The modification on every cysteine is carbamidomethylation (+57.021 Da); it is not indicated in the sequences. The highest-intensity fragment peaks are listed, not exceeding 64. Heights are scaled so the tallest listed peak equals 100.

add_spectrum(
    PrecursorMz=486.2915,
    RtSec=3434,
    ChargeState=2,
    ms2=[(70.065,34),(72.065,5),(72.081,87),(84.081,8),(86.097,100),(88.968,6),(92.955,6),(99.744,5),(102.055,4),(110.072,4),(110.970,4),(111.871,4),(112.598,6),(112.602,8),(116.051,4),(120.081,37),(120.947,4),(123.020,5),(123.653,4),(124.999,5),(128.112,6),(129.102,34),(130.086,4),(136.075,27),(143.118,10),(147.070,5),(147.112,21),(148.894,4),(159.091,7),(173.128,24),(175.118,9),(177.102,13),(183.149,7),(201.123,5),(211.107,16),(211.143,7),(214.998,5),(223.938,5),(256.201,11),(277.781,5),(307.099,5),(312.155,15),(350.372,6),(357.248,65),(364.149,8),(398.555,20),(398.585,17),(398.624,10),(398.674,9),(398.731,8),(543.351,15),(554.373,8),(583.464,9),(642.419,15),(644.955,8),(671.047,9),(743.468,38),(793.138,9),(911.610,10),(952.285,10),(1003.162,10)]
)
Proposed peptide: (ac)-SVTVSVPLK
Chance of being right: 0.99
Modifications: acetylation on the N-terminus
Formula: C44H78N10O14
Calculated mass: 970.5699 Da
Explained intensity: 55%
Bond coverage: 5 of 8
Source protein: Linker histone H1 (G4LZC4)
Protein's organism: Schistosoma mansoni
Neutral mass: 970.568 Da
Annotated peaks: immonium P at 70.065, immonium V at 72.081, immonium K-NH3 at 84.081, immonium L/I at 86.097, a1 at 102.055, y1-H2O at 129.102, y1-NH3 at 130.086, y1 at 147.112, PL-CO internal at 183.149, a2 at 201.123, b2-H2O at 211.107, PL internal at 211.143, b3-H2O at 312.155, y3 at 357.248, y5 at 543.351, y6 at 642.419, y7 at 743.468

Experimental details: The sample comes from Schistosoma mansoni. Conditions of this sample: material: esophageal fragment of adult worm; time: adult, 45 days after mouse infection. Protease used: trypsin. Spectra were acquired on Q Exactive HF.